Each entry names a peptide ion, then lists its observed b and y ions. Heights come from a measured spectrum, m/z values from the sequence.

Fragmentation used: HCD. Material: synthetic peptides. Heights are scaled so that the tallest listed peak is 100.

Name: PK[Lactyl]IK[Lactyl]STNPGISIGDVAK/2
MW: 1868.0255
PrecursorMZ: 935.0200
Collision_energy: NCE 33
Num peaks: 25
147.113 17 y1
218.150 15 y2
298.176 100 b2
317.218 9 y3
411.260 50 b3
432.245 5 y4
489.267 26 y5
534.290 6 b9++
590.832 4 b10++
602.351 13 y6
611.376 33 b4
689.383 40 y7
698.408 5 b5
799.456 4 b6
802.467 8 y8
859.488 6 y9
913.499 21 b7
956.541 73 y10
1067.573 9 b9
1070.584 14 y11
1171.632 17 y12
1180.657 5 b10
1258.664 36 y13
1458.780 27 y14
1571.864 18 y15

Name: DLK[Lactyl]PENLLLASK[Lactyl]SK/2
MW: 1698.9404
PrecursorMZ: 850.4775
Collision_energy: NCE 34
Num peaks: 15
147.113 18 y1
229.118 13 b2
234.145 5 y2
429.234 53 b3
434.261 6 y3
521.293 15 y4
592.330 29 y5
636.364 7 y11++
705.414 21 y6
736.422 5 y12++
818.498 23 y7
931.582 9 y8
1045.625 11 y9
1174.668 6 y10
1271.721 100 y11

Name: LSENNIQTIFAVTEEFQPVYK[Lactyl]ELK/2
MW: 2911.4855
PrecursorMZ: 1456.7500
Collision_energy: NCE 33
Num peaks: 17
147.113 6 y1
330.166 7 b3
389.239 5 y3
558.252 31 b5
589.356 29 y4
671.336 29 b6
752.419 35 y5
900.442 8 b8
948.540 100 y7
1076.599 8 y8
1223.667 11 y9
1352.710 15 y10
1481.752 5 y11
1582.800 32 y12
1681.868 15 y13
1752.905 8 y14
1899.974 16 y15

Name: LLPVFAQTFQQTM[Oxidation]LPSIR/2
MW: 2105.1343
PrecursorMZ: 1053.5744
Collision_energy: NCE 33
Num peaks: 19
175.119 30 y1
227.175 27 b2
288.203 5 y2
324.228 19 b3
375.235 6 y3
423.297 7 b4
472.288 100 y4
585.372 23 y5
641.402 7 b6
769.461 16 b7
833.455 30 y7
961.514 26 y8
1089.572 29 y9
1236.641 38 y10
1273.694 49 b11
1337.688 50 y11
1465.747 40 y12
1536.784 31 y13
1683.852 29 y14

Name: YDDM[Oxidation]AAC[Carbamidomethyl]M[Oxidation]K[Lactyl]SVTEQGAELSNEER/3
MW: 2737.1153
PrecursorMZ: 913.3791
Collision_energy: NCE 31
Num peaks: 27
175.119 28 y1
217.106 3 y3++
304.162 20 y2
394.124 2 b3
433.204 14 y3
502.736 3 y9++
541.160 13 b4
547.247 9 y4
566.765 4 y10++
612.197 3 b5
634.279 40 y5
683.234 31 b6
688.762 5 b11++
731.344 2 y13++
747.363 37 y6
803.807 6 b13++
843.265 2 b7
874.919 13 y15++
876.406 27 y7
947.443 24 y8
948.436 7 y16++
1004.464 100 y9
1132.523 33 y10
1261.566 13 y11
1362.613 9 y12
1461.682 1 y13
1548.714 6 y14

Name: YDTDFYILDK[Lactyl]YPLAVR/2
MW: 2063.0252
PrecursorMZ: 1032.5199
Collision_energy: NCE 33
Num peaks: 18
175.119 44 y1
274.187 4 y2
279.098 23 b2
345.224 8 y3
380.145 6 b3
458.309 2 y4
495.172 18 b4
555.361 54 y5
642.241 14 b5
718.425 27 y6
805.304 5 b6
918.541 72 y7
1033.568 62 y8
1146.652 100 y9
1259.736 63 y10
1422.799 52 y11
1569.868 10 y12
1684.895 4 y13

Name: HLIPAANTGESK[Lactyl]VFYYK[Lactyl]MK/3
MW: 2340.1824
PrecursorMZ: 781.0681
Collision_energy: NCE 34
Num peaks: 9
147.113 100 y1
251.150 73 b2
278.153 33 y2
364.234 70 b3
478.269 73 y3
641.333 65 y4
951.464 49 y6
1050.533 53 y7
1091.548 40 b11